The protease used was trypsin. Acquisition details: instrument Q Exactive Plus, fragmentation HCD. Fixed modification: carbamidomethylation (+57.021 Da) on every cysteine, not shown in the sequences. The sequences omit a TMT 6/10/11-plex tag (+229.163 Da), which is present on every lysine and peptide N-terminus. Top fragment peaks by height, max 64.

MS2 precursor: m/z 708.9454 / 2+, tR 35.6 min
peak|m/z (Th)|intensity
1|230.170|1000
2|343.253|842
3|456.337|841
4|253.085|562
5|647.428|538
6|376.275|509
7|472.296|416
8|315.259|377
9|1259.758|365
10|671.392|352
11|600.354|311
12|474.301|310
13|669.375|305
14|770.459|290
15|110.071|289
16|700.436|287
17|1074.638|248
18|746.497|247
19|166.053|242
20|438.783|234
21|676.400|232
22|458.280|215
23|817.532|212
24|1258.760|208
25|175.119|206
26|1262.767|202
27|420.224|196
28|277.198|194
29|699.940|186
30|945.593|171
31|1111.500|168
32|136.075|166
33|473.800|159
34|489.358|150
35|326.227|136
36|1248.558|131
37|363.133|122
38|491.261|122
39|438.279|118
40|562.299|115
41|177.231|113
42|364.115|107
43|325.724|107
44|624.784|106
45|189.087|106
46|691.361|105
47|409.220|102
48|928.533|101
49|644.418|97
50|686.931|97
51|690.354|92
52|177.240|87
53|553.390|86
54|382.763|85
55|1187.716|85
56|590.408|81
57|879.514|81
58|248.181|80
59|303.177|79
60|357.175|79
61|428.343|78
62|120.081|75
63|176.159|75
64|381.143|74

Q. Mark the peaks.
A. 376.275 y1 | 489.358 y2 | 590.408 y3 | 647.428 y4 | 746.497 y5 | 817.532 y6 | 945.593 y7 | 1074.638 y8 | 343.253 b1 | 472.296 b2 | 600.354 b3 | 671.392 b4 | 770.459 b5 | 928.533 b7 | 315.259 a1 | 699.940 prec-H2O^2 | 700.436 prec-NH3^2 | 230.170 cleaved tag

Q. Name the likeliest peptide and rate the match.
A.
1. IEQAVGTLK, probability 99%
Probably mixed in: IDPNPLHGNSTDLDSFR [z=3] - 175.119 y1 | 409.220 y3 | 458.280 b2 | 669.375 b4 | 879.514 b6 | 1111.500 y10 | 1248.558 y11